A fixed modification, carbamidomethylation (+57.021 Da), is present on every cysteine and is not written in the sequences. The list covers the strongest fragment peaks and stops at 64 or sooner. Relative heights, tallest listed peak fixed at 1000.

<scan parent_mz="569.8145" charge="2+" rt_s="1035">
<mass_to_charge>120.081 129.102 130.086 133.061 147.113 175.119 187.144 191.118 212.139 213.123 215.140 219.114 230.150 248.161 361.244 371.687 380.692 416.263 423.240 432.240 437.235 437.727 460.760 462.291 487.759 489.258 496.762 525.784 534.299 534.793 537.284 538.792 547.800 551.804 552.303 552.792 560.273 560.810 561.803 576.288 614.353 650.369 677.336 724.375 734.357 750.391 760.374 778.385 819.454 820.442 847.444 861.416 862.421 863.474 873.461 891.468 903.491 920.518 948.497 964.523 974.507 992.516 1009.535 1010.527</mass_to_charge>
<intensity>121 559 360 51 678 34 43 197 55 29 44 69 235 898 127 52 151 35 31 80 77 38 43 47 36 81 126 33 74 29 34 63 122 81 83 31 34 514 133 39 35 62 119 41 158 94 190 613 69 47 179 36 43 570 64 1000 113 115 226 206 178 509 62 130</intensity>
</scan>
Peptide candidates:
  AFNRSTTLTK	99%
Modified residues: none
Formula: C49H83N15O16
Calculated mass: 1137.6142 Da
Residues whose order the peaks leave open: N3-R4
Fragment annotation: 120.081 [immonium F], 129.102 [y1-H2O], 130.086 [y1-NH3], 147.113 [y1], 187.144 [int TL-CO], 191.118 [a2], 215.140 [int TL], 219.114 [b2], 230.150 [y2-H2O], 248.161 [y2], 361.244 [y3], 380.692 [b7-H2O^2], 437.235 [b8-H2O^2], 437.727 [b8-NH3^2], 460.760 [y8^2], 462.291 [y4], 487.759 [b9-H2O^2], 489.258 [b4], 496.762 [b9^2], 525.784 [y9-NH3^2], 534.299 [y9^2], 560.810 [prec-H2O^2], 576.288 [b5], 650.369 [y6], 677.336 [b6], 750.391 [a7], 760.374 [b7-H2O], 778.385 [b7], 863.474 [a8], 873.461 [b8-H2O], 891.468 [b8], 903.491 [y8-NH3], 920.518 [y8], 964.523 [a9], 974.507 [b9-H2O], 992.516 [b9]

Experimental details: Fragmentation | HCD. Material: synthetic peptides.